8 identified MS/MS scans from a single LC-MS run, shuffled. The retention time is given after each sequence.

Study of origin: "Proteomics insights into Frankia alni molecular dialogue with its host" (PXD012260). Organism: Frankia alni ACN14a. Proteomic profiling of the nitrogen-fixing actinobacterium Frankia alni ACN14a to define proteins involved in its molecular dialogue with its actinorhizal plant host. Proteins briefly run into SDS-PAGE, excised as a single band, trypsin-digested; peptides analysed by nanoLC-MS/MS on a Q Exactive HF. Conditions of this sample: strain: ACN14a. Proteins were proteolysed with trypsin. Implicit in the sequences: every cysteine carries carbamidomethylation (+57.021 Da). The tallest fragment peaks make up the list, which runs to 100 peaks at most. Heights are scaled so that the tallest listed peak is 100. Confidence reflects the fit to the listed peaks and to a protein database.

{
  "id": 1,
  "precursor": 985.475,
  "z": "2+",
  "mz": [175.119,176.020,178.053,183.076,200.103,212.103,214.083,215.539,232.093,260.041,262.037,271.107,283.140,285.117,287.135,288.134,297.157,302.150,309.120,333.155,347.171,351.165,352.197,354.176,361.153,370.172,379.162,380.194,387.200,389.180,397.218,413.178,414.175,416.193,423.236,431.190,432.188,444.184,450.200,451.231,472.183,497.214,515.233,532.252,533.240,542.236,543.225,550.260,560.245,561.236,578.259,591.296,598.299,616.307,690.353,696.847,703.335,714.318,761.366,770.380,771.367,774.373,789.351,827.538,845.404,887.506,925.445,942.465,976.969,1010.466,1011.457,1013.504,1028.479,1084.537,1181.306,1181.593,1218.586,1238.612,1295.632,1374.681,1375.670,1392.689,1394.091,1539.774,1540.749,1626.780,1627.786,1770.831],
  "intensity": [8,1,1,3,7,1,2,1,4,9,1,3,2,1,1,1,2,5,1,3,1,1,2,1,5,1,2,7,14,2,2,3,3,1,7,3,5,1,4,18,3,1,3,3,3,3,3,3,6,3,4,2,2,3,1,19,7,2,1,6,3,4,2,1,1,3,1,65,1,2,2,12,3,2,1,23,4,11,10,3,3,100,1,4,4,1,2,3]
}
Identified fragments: 175.119 -> y_1, 387.200 -> y_3, 616.307 -> y_5, 703.335 -> y_6, 774.373 -> y_7, 845.404 -> y_8, 942.465 -> y_9, 1013.504 -> y_10, 1084.537 -> y_11, 1181.593 -> y_12, 591.296 -> y_12²⁺, 1238.612 -> y_13, 1295.632 -> y_14, 1392.689 -> y_15, 696.847 -> y_15²⁺, 770.380 -> y_16²⁺, 1626.780 -> y_17, 1770.831 -> y_19, 200.103 -> b_2, 287.135 -> b_3, 431.190 -> b_5, 578.259 -> b_6, 789.351 -> b_9, 1028.479 -> b_12, 370.172 -> y_3-NH3, 598.299 -> y_5-H2O, 925.445 -> y_9-NH3, 1374.681 -> y_15-H2O, 1375.670 -> y_15-NH3, 183.076 -> b_2-NH3, 413.178 -> b_5-H2O, 560.245 -> b_6-H2O, 561.236 -> b_6-NH3, 714.318 -> b_8-H2O, 1010.466 -> b_12-H2O, 1011.457 -> b_12-NH3, 550.260 -> a_6, 976.969 -> parent-NH3²⁺, 212.103 -> internal PGG, 214.083 -> internal SGS-H2O, 232.093 -> internal SGS, 283.140 -> internal GGPA, 297.157 -> internal GPAA, 302.150 -> internal FPG, 379.162 -> internal SGSF, 380.194 -> internal PGGPA, 389.180 -> internal GSFP, 451.231 -> internal PGGPAA
Sequences that fit:
  AQSGSFPGGPAAPAASTQPDR 99%
Retention time: 30.8 min

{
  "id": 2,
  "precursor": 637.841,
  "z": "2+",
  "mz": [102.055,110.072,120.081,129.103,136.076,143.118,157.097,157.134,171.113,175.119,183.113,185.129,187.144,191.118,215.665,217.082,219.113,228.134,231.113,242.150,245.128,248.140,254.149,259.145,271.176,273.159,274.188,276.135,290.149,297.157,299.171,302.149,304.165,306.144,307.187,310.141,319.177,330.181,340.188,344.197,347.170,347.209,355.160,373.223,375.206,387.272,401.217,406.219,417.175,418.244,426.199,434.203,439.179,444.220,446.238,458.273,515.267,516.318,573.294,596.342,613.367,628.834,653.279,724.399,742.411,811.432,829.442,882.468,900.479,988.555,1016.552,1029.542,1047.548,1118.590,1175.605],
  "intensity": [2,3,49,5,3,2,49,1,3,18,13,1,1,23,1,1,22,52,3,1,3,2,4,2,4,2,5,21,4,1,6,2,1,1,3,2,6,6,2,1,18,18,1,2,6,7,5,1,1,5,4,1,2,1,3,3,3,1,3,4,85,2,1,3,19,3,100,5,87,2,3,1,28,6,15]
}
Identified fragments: 175.119 -> y_1, 274.188 -> y_2, 387.272 -> y_3, 516.318 -> y_4, 613.367 -> y_5, 742.411 -> y_6, 829.442 -> y_7, 900.479 -> y_8, 1047.548 -> y_9, 1118.590 -> y_10, 1175.605 -> y_11, 157.097 -> b_2, 228.134 -> b_3, 375.206 -> b_4, 446.238 -> b_5, 596.342 -> y_5-NH3, 724.399 -> y_6-H2O, 811.432 -> y_7-H2O, 406.219 -> y_7-H2O²⁺, 882.468 -> y_8-H2O, 1029.542 -> y_9-H2O, 515.267 -> b_6-H2O, 129.103 -> a_2, 347.209 -> a_4, 418.244 -> a_5, 628.834 -> parent-H2O²⁺, 191.118 -> internal AF-CO, 217.082 -> internal SE, 219.113 -> internal AF, 276.135 -> internal GAF, 290.149 -> internal AFA, 306.144 -> internal FAS, 340.188 -> internal PEL, 347.170 -> internal GAFA, 102.055 -> imm. E, 120.081 -> imm. F
Sequences that fit:
  VGAFASEPELVR 99%
Retention time: 42.1 min

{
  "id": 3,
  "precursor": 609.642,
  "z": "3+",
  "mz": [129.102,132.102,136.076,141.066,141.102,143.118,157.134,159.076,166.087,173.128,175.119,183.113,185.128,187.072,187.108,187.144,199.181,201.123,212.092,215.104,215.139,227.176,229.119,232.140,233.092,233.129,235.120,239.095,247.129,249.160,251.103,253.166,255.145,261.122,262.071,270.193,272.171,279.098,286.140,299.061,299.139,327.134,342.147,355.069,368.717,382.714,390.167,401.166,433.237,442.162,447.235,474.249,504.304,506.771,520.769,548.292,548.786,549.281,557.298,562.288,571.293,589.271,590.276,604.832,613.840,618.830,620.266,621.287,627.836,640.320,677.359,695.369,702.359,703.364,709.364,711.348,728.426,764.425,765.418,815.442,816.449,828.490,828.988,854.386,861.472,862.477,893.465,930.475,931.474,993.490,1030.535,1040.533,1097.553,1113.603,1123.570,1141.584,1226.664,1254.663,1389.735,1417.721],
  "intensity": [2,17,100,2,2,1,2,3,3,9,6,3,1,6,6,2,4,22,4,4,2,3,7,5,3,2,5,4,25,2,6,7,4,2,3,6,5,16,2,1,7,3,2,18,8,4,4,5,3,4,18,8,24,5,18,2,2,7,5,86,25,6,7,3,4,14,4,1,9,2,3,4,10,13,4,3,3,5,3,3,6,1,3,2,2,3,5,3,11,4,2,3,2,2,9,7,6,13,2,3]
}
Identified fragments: 132.102 -> y_1, 247.129 -> y_2, 270.193 -> b_2, 504.304 -> b_4, 764.425 -> b_6, 382.714 -> b_6²⁺, 893.465 -> b_7, 447.235 -> b_7²⁺, 1040.533 -> b_8, 520.769 -> b_8²⁺, 1141.584 -> b_9, 571.293 -> b_9²⁺, 1254.663 -> b_10, 627.836 -> b_10²⁺, 1417.721 -> b_11, 709.364 -> b_11²⁺, 229.119 -> y_2-H2O, 253.166 -> b_2-NH3, 175.119 -> b_3-H2O²⁺, 1123.570 -> b_9-H2O, 562.288 -> b_9-H2O²⁺, 618.830 -> b_10-H2O²⁺, 1226.664 -> a_10, 1389.735 -> a_11, 187.144 -> internal TL-CO, 215.139 -> internal TL, 233.129 -> internal PY-CO, 235.120 -> internal PH, 251.103 -> internal YD-CO, 261.122 -> internal PY, 279.098 -> internal YD, 299.139 -> internal YY-CO, 327.134 -> internal YY, 390.167 -> internal PYE, 442.162 -> internal YYD, 136.076 -> imm. Y
Sequences that fit:
  LRPHPYEFTLYYDI 99%
Retention time: 53.9 min

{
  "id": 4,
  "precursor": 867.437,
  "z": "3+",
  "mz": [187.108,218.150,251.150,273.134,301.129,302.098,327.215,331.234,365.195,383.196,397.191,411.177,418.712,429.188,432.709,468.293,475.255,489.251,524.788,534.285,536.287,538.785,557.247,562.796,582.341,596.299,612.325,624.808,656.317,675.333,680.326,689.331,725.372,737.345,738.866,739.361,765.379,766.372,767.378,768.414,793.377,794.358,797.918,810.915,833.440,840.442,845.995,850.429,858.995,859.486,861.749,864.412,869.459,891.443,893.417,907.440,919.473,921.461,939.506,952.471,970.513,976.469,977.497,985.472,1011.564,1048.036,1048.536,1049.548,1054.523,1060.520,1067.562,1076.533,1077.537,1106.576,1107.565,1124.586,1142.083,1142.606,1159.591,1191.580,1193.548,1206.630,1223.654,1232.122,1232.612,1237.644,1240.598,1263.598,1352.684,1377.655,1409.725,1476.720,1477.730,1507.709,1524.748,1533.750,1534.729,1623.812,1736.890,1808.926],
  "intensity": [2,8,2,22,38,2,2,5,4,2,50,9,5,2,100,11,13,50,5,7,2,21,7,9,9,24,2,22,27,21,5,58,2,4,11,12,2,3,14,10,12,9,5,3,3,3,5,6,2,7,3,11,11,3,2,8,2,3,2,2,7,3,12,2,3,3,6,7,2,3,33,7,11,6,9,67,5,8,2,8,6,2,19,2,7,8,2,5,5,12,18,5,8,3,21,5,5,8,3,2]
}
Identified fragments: 218.150 -> y_2, 331.234 -> y_3, 468.293 -> y_4, 582.341 -> y_5, 768.414 -> y_6, 869.459 -> y_7, 970.513 -> y_8, 1067.562 -> y_9, 534.285 -> y_9²⁺, 1124.586 -> y_10, 562.796 -> y_10²⁺, 1223.654 -> y_11, 612.325 -> y_11²⁺, 1352.684 -> y_12, 1409.725 -> y_13, 1524.748 -> y_14, 1623.812 -> y_15, 1736.890 -> y_16, 1232.122 -> y_23²⁺, 301.129 -> b_2, 429.188 -> b_3, 557.247 -> b_5, 656.317 -> b_6, 793.377 -> b_7, 397.191 -> b_7²⁺, 864.412 -> b_8, 432.709 -> b_8²⁺, 977.497 -> b_9, 489.251 -> b_9²⁺, 538.785 -> b_10²⁺, 1191.580 -> b_11, 596.299 -> b_11²⁺, 624.808 -> b_12²⁺, 1377.655 -> b_13, 689.331 -> b_13²⁺, 1476.720 -> b_14, 738.866 -> b_14²⁺, 1533.750 -> b_15, 767.378 -> b_15²⁺, 1049.548 -> y_9-H2O, 1106.576 -> y_10-H2O, 1107.565 -> y_10-NH3, 1206.630 -> y_11-NH3, 1507.709 -> y_14-NH3, 1142.083 -> y_22-NH3²⁺, 411.177 -> b_3-H2O, 680.326 -> b_13-H2O²⁺, 273.134 -> a_2, 765.379 -> a_7, 251.150 -> internal HL, 302.098 -> internal DGE, 365.195 -> internal NHL, 1477.730 -> b_14 isotope
Sequences that fit:
  HYQGAVHALVDGEVGPTTWNHLAK 99%
Retention time: 42.1 min

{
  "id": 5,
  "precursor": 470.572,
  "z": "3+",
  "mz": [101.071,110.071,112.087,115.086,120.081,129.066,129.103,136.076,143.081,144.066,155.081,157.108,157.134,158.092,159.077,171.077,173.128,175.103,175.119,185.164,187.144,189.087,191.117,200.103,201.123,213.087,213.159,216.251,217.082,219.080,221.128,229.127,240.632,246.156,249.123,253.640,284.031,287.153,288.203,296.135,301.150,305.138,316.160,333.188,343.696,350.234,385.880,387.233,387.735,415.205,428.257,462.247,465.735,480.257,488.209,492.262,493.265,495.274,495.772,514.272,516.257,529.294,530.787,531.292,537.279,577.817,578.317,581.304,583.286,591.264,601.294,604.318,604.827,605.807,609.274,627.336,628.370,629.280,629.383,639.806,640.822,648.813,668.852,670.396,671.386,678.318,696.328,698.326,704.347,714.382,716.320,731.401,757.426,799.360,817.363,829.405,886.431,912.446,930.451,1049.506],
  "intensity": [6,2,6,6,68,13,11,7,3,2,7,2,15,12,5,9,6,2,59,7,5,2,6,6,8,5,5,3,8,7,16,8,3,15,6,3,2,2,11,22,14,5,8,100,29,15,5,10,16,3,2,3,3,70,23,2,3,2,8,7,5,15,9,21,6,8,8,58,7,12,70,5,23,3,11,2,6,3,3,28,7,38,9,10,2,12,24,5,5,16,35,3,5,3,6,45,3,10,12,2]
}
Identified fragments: 175.119 -> y_1, 246.156 -> y_2, 333.188 -> y_3, 480.257 -> y_4, 240.632 -> y_4²⁺, 581.304 -> y_5, 696.328 -> y_6, 648.813 -> y_11²⁺, 201.123 -> b_2, 601.294 -> b_5, 301.150 -> b_5²⁺, 714.382 -> b_6, 829.405 -> b_7, 415.205 -> b_7²⁺, 930.451 -> b_8, 465.735 -> b_8²⁺, 157.108 -> y_1-H2O, 158.092 -> y_1-NH3, 229.127 -> y_2-NH3, 316.160 -> y_3-NH3, 462.247 -> y_4-H2O, 678.318 -> y_6-H2O, 639.806 -> y_11-H2O²⁺, 583.286 -> b_5-H2O, 912.446 -> b_8-H2O, 173.128 -> a_2, 159.077 -> internal SA, 189.087 -> internal DT-CO, 217.082 -> internal DT, 221.128 -> internal TF-CO, 249.123 -> internal TF, 488.209 -> internal SRED, 112.087 -> imm. R-NH3, 120.081 -> imm. F
Sequences that fit:
  ISREDLDTFSAR 99%
Retention time: 32.3 min

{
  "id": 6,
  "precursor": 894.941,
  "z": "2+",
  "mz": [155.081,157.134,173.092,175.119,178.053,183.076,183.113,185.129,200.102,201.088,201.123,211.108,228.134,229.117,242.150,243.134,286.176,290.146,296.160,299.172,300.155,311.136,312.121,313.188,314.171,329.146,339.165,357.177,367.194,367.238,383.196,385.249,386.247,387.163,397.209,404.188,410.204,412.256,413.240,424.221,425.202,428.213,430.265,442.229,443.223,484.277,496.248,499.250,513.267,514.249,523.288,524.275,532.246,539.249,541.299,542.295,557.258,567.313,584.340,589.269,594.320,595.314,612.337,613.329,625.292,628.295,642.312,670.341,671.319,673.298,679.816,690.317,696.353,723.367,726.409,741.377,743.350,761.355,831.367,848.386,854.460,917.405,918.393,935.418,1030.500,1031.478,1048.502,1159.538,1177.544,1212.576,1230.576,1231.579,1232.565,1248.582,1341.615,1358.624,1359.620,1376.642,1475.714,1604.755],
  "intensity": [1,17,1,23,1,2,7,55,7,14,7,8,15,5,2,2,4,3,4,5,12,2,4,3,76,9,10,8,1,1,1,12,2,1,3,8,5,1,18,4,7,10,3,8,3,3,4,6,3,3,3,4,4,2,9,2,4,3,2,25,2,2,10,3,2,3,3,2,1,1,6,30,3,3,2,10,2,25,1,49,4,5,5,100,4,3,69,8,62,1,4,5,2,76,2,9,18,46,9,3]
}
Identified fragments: 175.119 -> y_1, 290.146 -> y_2, 404.188 -> y_3, 532.246 -> y_4, 589.269 -> y_5, 690.317 -> y_6, 761.355 -> y_7, 848.386 -> y_8, 935.418 -> y_9, 1048.502 -> y_10, 1177.544 -> y_11, 1248.582 -> y_12, 1376.642 -> y_13, 1475.714 -> y_14, 1604.755 -> y_15, 185.129 -> b_2, 314.171 -> b_3, 413.240 -> b_4, 541.299 -> b_5, 612.337 -> b_6, 741.377 -> b_7, 854.460 -> b_8, 387.163 -> y_3-NH3, 743.350 -> y_7-H2O, 831.367 -> y_8-NH3, 917.405 -> y_9-H2O, 918.393 -> y_9-NH3, 1030.500 -> y_10-H2O, 1031.478 -> y_10-NH3, 1159.538 -> y_11-H2O, 1230.576 -> y_12-H2O, 1358.624 -> y_13-H2O, 1359.620 -> y_13-NH3, 679.816 -> y_13-H2O²⁺, 296.160 -> b_3-H2O, 523.288 -> b_5-H2O, 524.275 -> b_5-NH3, 594.320 -> b_6-H2O, 595.314 -> b_6-NH3, 723.367 -> b_7-H2O, 157.134 -> a_2, 286.176 -> a_3, 584.340 -> a_6, 155.081 -> internal AT-H2O, 173.092 -> internal AT, 183.076 -> internal AE-H2O, 183.113 -> internal LS-H2O, 200.102 -> internal QA, 201.088 -> internal AE, 201.123 -> internal LS, 211.108 -> internal EV-H2O, 228.134 -> internal VQ, 229.117 -> internal EV, 243.134 -> internal EL, 299.172 -> internal VQA, 300.155 -> internal AEV, 311.136 -> internal QAE-H2O, 329.146 -> internal QAE, 339.165 -> internal EVQ-H2O, 357.177 -> internal EVQ, 428.213 -> internal AEVQ, 442.229 -> internal QAEL, 1231.579 -> y_12-H2O isotope
Sequences that fit:
  LAEVQAELSSATGQNDR 99%
Retention time: 38.3 min

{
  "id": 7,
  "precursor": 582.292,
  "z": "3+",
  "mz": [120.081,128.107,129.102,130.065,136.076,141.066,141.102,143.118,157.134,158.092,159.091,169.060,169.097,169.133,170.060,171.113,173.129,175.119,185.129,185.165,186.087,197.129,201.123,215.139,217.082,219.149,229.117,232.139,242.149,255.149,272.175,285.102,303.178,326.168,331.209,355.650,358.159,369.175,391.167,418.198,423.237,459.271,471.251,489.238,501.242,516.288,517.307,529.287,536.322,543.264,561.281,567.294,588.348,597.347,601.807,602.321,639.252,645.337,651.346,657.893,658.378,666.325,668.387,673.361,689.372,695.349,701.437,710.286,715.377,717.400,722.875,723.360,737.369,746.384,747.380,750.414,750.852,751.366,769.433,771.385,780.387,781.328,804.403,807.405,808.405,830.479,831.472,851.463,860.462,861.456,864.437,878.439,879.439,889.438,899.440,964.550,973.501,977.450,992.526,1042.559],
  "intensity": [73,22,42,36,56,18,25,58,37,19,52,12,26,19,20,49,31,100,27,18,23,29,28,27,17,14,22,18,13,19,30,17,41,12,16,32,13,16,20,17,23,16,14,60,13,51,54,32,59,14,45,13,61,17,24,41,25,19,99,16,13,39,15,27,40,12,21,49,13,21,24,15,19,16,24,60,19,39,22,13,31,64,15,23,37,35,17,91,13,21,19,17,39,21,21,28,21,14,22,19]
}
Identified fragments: 175.119 -> y_1, 423.237 -> y_3, 536.322 -> y_4, 651.346 -> y_5, 750.414 -> y_6, 851.463 -> y_7, 964.550 -> y_8, 285.102 -> b_2, 639.252 -> b_6, 710.286 -> b_7, 355.650 -> b_7²⁺, 781.328 -> b_8, 391.167 -> b_8²⁺, 158.092 -> y_1-NH3, 645.337 -> y_12-NH3²⁺, 977.450 -> b_10-H2O, 489.238 -> b_10-H2O²⁺, 369.175 -> internal PAEA, 120.081 -> imm. F
Sequences that fit:
  M[Oxidation]HGPAEAALTVDLFTR 99%
Probably mixed in: VFKGGVEPVEIASALAR (3+, m/z 581.66): 517.307 -> y_5, 588.348 -> b_6, 830.479 -> y_8, 1042.559 -> b_10
Retention time: 50.5 min

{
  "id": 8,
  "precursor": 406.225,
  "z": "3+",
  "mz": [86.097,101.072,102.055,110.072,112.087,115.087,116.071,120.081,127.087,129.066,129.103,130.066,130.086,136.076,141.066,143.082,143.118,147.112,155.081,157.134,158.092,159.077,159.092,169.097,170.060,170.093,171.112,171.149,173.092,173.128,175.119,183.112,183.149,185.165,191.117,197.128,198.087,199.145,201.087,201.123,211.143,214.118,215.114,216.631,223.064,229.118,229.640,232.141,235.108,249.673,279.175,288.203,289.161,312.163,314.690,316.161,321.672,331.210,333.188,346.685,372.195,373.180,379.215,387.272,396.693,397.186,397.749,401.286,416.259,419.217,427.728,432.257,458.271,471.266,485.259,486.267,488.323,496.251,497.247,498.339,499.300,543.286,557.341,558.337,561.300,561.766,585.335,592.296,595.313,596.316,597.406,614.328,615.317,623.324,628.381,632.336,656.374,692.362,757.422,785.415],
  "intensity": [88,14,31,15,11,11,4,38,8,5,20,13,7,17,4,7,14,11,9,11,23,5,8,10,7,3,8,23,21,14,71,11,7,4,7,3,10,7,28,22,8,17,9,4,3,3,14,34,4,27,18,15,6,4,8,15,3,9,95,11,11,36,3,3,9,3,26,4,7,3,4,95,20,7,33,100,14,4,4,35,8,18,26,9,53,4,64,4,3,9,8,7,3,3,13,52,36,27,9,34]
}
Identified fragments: 175.119 -> y_1, 232.141 -> y_2, 333.188 -> y_3, 432.257 -> y_4, 216.631 -> y_4²⁺, 561.300 -> y_5, 632.336 -> y_6, 373.180 -> b_3, 486.267 -> b_4, 585.335 -> b_5, 656.374 -> b_6, 785.415 -> b_7, 158.092 -> y_1-NH3, 215.114 -> y_2-NH3, 316.161 -> y_3-NH3, 543.286 -> y_5-H2O, 614.328 -> y_6-H2O, 458.271 -> a_4, 557.341 -> a_5, 628.381 -> a_6, 757.422 -> a_7, 141.066 -> internal TG-H2O, 143.118 -> internal VA-CO, 159.077 -> internal TG, 171.112 -> internal VA, 173.092 -> internal AE-CO, 173.128 -> internal VT-CO, 183.112 -> internal VT-H2O, 201.087 -> internal AE, 201.123 -> internal VT, 229.118 -> internal DL, 86.097 -> imm. L/I, 102.055 -> imm. E, 112.087 -> imm. R-NH3
Sequences that fit:
  TRDLVAEVTGR 99%
Retention time: 34.8 min